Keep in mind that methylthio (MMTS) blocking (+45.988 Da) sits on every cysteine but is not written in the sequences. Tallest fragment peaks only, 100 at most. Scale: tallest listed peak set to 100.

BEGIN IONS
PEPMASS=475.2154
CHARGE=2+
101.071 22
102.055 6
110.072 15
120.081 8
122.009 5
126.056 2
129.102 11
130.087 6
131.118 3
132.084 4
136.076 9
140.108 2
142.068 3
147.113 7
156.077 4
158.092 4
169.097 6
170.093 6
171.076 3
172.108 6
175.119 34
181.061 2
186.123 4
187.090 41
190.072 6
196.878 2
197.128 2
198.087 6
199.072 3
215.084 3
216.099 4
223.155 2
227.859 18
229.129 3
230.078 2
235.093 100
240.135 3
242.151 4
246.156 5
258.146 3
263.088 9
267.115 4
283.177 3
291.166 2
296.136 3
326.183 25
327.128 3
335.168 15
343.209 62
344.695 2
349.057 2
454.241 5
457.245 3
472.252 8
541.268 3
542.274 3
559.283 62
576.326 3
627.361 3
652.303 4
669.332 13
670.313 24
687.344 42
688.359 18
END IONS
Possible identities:
1) CLQSEPAR, 0.99
Elemental formula: C37H64N12O13S2
Precursor error: +0.6 ppm
Share of listed intensity explained: 67%
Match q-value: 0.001
Organism: Homo sapiens
Neutral mass: 948.416 Da
Ions assigned:
- immonium Q, 101.071
- immonium E, 102.055
- a1, 122.009
- y1-NH3, 158.092
- internal PA, 169.097
- y1, 175.119
- internal QS-H2O, 198.087
- internal QS, 216.099
- y2-NH3, 229.129
- a2, 235.093
- internal LQ, 242.151
- y2, 246.156
- b2, 263.088
- y3-NH3, 326.183
- y6-H2O++, 335.168
- y3, 343.209
- y4-H2O, 454.241
- y4, 472.252
- y5-H2O, 541.268
- y5, 559.283
- y6-H2O, 669.332
- y6-NH3, 670.313
- y6, 687.344

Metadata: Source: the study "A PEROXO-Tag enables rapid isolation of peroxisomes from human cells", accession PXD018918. Source organism: Homo sapiens. The sample: strain: HEK293T; material: whole-cell lysate; extract: none (whole-cell digest); pool: Control-PEROXO and HA-PEROXO cells combined, high pH fractionated. The enzyme used for digestion was trypsin. MS instrument: Q Exactive HF-X.